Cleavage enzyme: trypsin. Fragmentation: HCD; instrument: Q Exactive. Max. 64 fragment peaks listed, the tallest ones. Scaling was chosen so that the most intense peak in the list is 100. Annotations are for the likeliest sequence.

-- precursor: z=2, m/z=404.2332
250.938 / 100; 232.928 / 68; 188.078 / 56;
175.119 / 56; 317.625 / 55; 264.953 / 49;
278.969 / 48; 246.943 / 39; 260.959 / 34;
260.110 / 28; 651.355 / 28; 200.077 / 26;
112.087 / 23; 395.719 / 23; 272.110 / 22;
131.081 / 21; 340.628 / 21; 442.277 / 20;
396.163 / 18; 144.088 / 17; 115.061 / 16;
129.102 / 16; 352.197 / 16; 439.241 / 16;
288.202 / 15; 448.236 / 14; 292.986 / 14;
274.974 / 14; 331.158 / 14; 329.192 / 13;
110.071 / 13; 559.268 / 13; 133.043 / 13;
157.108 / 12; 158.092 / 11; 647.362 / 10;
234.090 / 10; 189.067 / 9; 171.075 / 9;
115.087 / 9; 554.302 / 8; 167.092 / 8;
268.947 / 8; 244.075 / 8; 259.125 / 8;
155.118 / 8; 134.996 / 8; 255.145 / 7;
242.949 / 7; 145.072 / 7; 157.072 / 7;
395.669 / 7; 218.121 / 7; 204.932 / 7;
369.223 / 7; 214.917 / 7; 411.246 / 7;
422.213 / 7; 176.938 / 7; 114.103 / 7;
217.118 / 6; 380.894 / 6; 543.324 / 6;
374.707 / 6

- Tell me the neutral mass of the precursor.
  806.452 Da, the result of (m/z minus 1.00728) times 2.

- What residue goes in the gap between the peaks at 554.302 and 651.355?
  Measured gap 97.053 versus residue mass 97.053: a match to proline (P).

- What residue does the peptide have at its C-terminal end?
  Residue: arginine (R).

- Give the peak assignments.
  175.12 -> y1; 369.22 -> y3; 554.30 -> y5; 651.36 -> y6; 439.24 -> b4; 157.11 -> y1-H2O; 158.09 -> y1-NH3; 255.15 -> y2-NH3; 352.20 -> y3-NH3; 422.21 -> b4-NH3; 411.25 -> a4; 395.72 -> prec-NH3^2; 112.09 -> immonium R-NH3

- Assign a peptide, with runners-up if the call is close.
  * RPGQPPR, probability 98%

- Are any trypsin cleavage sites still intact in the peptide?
  None present.

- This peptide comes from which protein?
  Probable non-functional immunoglobulin kappa variable 2D-24 (IGKV2D-24, A0A075B6R9, Homo sapiens), residues 64 to 70 (not unique: other genes encoding it, 1).

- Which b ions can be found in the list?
  b4.